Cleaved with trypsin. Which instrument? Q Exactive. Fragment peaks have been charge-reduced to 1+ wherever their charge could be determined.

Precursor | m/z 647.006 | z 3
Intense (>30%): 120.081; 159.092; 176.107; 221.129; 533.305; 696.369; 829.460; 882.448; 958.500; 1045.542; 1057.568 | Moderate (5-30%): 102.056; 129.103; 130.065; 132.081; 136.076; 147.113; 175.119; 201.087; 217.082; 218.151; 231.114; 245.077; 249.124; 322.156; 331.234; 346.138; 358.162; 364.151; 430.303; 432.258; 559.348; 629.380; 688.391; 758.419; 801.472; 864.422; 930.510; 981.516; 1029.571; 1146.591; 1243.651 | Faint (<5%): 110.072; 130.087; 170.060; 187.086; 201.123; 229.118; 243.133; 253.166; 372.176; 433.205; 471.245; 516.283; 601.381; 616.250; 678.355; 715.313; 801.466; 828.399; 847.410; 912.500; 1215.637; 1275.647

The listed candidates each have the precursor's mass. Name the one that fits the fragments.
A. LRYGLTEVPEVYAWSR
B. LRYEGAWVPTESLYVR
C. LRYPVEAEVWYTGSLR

C fits best.

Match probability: 0.99
Matched peaks:
ion	m/z
immonium E	102.056
immonium Y	136.076
immonium W	159.092
y1	175.119
internal EA	201.087
internal SL	201.123
internal VE	229.118
b2-NH3	253.166
y4	432.258
b8-NH3^2	471.245
y5-NH3	516.283
y5	533.305
a5	601.381
b5	629.380
y6-H2O	678.355
y6	696.369
b6	758.419
a7	801.466
b7	829.460
y7	882.448
a8	930.510
b8	958.500
y8	981.516
a9	1029.571
b9	1057.568
b10	1243.651